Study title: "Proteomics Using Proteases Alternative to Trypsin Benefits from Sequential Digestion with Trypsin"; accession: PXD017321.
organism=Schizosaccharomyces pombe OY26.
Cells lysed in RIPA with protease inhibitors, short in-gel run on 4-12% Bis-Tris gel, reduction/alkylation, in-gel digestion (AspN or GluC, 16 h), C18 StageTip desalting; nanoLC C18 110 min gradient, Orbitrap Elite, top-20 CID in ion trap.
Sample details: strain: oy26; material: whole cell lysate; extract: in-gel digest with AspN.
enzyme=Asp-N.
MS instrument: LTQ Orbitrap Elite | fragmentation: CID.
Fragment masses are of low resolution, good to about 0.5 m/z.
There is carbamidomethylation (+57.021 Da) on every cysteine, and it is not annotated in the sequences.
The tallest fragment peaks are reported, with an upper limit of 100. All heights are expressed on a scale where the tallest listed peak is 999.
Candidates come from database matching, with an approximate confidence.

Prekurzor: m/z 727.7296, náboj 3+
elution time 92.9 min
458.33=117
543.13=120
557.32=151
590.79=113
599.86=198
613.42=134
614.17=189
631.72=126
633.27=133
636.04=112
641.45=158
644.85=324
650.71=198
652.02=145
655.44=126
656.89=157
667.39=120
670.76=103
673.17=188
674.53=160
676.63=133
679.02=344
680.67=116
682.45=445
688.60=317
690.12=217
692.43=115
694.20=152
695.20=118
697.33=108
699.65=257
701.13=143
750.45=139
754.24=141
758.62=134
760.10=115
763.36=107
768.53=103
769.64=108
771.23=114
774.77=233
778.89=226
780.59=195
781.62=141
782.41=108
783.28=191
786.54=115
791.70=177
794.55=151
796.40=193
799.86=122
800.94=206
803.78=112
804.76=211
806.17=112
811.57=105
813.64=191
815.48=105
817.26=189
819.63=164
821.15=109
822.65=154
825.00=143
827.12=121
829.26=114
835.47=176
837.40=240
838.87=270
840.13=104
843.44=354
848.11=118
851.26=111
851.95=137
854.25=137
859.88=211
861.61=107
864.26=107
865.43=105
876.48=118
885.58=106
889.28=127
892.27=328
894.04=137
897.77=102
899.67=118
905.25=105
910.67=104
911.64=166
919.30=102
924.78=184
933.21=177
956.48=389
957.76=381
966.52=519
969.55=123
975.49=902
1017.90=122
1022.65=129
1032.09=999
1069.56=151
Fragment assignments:
b16++ 975.49
y8 956.48
b14++ 843.44
y9 1069.56
y16++ 969.55
b4 458.33
b7 885.58
y15++ 919.30
Match: DKTIKIWNIIGNCKYTIT (confidence 99%)
Precursor error: +0.3 ppm | Backbone bonds with an ion: 8 of 17 | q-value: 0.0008 | Protein: Small ribosomal subunit protein RACK1 (cpc2, Q10281) | Protein positions: 126-143 | Protein's organism: Schizosaccharomyces pombe | Measured neutral mass: 2180.167 Da